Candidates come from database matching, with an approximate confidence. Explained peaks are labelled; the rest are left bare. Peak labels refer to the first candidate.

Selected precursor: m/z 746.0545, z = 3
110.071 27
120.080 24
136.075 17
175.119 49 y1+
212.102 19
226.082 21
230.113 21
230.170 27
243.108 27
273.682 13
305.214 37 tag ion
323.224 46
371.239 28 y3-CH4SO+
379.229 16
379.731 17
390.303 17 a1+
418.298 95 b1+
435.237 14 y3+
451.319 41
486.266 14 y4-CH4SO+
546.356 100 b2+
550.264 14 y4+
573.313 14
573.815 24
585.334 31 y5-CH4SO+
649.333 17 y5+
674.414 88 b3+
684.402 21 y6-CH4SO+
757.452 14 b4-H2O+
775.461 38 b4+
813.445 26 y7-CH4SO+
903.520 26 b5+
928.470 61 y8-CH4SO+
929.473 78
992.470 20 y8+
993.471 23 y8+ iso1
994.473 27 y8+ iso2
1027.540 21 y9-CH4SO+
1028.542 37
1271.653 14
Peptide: (tmtpro)-LQQTQNQVDEVVDIM(ox)R (0.99)
PTMs: a TMTpro tag on the N-terminus and oxidation on M15; Error: -3.3 ppm; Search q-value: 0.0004; Source protein: Vesicle-associated membrane protein 3 (VAMP3, Q15836); Position in protein: 15-30; Residues the ladder does not order: N6-V8, D9-V11, I14-M15

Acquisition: Taxon: Homo sapiens. Protease used: trypsin. Instrument and fragmentation method: Orbitrap Exploris 480, HCD.